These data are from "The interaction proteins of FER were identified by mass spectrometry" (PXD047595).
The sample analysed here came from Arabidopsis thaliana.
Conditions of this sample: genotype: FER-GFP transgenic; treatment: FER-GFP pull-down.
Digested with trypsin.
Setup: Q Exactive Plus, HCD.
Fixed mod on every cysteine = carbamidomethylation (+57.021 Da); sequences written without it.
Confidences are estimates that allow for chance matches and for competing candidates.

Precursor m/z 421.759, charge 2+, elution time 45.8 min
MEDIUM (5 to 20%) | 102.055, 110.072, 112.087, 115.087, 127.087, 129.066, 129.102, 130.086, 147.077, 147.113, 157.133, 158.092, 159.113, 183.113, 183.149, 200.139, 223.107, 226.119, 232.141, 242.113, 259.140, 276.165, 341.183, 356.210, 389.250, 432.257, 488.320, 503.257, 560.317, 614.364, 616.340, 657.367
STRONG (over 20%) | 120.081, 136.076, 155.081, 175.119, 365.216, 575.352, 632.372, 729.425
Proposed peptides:
1. IPGSVITR 99%
Chemical formula: C37H67N11O11
Matched intensity: 58%
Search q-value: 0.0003
Residues the ladder does not order: none
Fragment ions: 175.119 -> y1 +R, 276.165 -> y2 +T, 389.250 -> y3 +I, 488.320 -> y4 +V, 575.352 -> y5 +S, 632.372 -> y6 +G, 729.425 -> y7 +P, 365.216 -> y7 2+, 158.092 -> y1-NH3, 259.140 -> y2-NH3, 614.364 -> y6-H2O, 356.210 -> y7-H2O 2+, 183.149 -> a2, 127.087 -> PG-CO internal, 155.081 -> PG internal, 242.113 -> PGS internal, 341.183 -> PGSV internal, 112.087 -> immonium R-NH3